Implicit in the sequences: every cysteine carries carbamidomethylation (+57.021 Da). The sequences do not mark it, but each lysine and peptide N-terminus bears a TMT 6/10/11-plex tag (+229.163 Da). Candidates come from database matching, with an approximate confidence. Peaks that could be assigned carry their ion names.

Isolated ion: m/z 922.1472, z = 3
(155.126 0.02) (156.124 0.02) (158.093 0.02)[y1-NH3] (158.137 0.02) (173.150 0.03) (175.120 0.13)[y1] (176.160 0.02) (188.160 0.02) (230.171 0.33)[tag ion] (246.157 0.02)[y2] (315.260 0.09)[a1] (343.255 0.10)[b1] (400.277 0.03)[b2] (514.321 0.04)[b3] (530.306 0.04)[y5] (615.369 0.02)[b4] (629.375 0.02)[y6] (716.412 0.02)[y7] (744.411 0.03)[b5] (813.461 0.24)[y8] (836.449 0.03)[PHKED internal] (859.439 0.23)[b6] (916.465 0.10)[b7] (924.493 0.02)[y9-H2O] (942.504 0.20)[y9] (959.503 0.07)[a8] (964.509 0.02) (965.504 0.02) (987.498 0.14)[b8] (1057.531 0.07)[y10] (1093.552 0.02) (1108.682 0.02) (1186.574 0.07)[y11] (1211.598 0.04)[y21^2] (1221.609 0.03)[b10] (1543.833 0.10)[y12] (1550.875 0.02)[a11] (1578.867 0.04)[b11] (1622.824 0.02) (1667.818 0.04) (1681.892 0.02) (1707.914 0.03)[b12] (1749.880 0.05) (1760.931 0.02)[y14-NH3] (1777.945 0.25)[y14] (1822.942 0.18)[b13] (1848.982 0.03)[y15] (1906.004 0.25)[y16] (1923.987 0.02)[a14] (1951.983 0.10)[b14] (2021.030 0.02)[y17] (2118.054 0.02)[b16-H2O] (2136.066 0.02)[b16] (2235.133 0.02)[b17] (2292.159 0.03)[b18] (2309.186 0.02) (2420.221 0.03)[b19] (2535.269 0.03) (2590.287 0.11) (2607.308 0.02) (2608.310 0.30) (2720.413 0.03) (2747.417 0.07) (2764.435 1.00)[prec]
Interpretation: IGNTEDGAPHKEDEPSVGQVAR, near certain, 99%
Molecular formula: C111[13C]8H192N32[15N]2O41 | Calculated monoisotopic mass: 2763.4193 Da | Explained intensity: 83% | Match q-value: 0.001 | From protein: (E3-independent) E2 ubiquitin-conjugating enzyme (UBE2O, Q9C0C9) | Position in protein: 662-683 | Protein's organism: Homo sapiens | Measured neutral mass: 2763.420 Da

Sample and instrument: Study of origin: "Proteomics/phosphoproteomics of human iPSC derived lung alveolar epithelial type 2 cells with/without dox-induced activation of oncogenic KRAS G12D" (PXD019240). Species of origin: Homo sapiens. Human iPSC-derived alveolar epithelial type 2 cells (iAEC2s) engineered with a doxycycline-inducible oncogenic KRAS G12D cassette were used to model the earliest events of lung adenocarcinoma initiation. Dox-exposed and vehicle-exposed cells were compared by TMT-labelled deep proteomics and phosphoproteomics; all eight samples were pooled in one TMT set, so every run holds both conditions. Experimental condition: strain: iPSC line with NKX2-1 GFP and SFTPC tdTomato reporters; material: iPSC-derived alveolar epithelial type 2 cells; genotype: doxycycline-inducible KRAS G12D in AAVS1; extract: whole proteome; tmt mix: doxycycline vs vehicle. The protease used was trypsin. Recorded on Q Exactive HF-X. Fragment m/z values are singly charged equivalents where a charge could be assigned, and as recorded otherwise.